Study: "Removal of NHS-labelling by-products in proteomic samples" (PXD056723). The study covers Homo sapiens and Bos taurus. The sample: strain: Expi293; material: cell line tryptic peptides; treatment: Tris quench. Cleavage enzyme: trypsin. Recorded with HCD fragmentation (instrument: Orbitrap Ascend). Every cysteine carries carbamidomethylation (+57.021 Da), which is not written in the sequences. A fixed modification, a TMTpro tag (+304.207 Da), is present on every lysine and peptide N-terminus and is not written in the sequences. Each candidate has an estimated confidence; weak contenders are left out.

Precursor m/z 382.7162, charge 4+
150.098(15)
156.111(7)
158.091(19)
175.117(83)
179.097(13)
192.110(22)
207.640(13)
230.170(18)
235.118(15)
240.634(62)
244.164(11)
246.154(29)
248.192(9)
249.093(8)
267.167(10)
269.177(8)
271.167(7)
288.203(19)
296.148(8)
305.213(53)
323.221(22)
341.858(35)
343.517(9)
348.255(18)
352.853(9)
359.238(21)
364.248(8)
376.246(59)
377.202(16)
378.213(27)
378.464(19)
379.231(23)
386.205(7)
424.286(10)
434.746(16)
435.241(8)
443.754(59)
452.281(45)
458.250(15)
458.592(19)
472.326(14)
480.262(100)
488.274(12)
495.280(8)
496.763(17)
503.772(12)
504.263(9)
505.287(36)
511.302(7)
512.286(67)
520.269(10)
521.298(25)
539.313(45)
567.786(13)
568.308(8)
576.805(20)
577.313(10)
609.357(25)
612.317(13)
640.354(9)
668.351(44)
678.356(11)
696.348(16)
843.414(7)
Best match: AEHERELALR 99%
PTMs: only the fixed ones
Chemical formula: C59[13C]7H111N19[15N]2O20
Calculated mass: 1526.8490 Da
Precursor error: -8.7 ppm
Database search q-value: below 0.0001
Peak assignments:
150.098(15) <unknown>
156.111(7) <unknown>
158.091(19) <y1-NH3>
175.117(83) <y1>
179.097(13) <unknown>
192.110(22) <unknown>
207.640(13) <unknown>
230.170(18) <unknown>
235.118(15) <unknown>
240.634(62) <unknown>
244.164(11) <unknown>
246.154(29) <unknown>
248.192(9) <unknown>
249.093(8) <unknown>
267.167(10) <unknown>
269.177(8) <unknown>
271.167(7) <unknown>
288.203(19) <y2>
296.148(8) <unknown>
305.213(53) <tag ion>
323.221(22) <unknown>
341.858(35) <y8+++>
343.517(9) <unknown>
348.255(18) <a1>
352.853(9) <b6+++>
359.238(21) <y3>
364.248(8) <unknown>
376.246(59) <b1>
377.202(16) <b4-H2O++>
378.213(27) <prec-H2O++++>
378.464(19) <prec-NH3++++>
379.231(23) <y6++>
386.205(7) <b4++>
424.286(10) <unknown>
434.746(16) <y7-H2O++>
435.241(8) <y7-NH3++>
443.754(59) <y7++>
452.281(45) <unknown>
458.250(15) <unknown>
458.592(19) <unknown>
472.326(14) <y4>
480.262(100) <unknown>
488.274(12) <unknown>
495.280(8) <unknown>
496.763(17) <unknown>
503.772(12) <y8-NH3++>
504.263(9) <unknown>
505.287(36) <b2>
511.302(7) <unknown>
512.286(67) <y8++>
520.269(10) <b6-NH3++>
521.298(25) <unknown>
539.313(45) <unknown>
567.786(13) <unknown>
568.308(8) <unknown>
576.805(20) <y9++>
577.313(10) <unknown>
609.357(25) <unknown>
612.317(13) <b8-NH3++>
640.354(9) <unknown>
668.351(44) <unknown>
678.356(11) <unknown>
696.348(16) <unknown>
843.414(7) <unknown>